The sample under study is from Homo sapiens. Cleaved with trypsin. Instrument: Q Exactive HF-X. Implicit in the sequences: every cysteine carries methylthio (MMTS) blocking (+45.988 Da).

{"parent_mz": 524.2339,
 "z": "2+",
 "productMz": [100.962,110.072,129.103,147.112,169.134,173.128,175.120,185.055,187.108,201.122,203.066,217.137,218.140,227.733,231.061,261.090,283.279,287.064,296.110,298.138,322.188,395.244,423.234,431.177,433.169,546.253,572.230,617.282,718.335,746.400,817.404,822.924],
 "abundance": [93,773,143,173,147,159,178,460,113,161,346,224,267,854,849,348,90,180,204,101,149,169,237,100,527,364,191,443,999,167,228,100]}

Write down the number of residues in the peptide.
Residues: 9.

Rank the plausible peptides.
{"DDVTALHCK": 0.99}

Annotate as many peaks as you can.
* 110.072 = immonium H
* 129.103 = y1-H2O
* 147.112 = y1
* 173.128 = int(VT-CO)
* 201.122 = int(VT)
* 203.066 = a2
* 231.061 = b2
* 287.064 = int(HC)
* 296.110 = y2
* 322.188 = int(ALH)
* 423.234 = int(TALH)
* 431.177 = b4
* 433.169 = y3
* 546.253 = y4
* 617.282 = y5
* 718.335 = y6
* 817.404 = y7

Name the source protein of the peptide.
Signal recognition particle subunit SRP72 (SRP72, O76094), residues 43 to 51.

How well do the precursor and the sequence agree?
Theory gives m/z 524.2335; the error is then +0.7 ppm.

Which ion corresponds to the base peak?
The m/z 718.335 peak is y6, meaning the last 6 residues (TALHCK), charge 1+.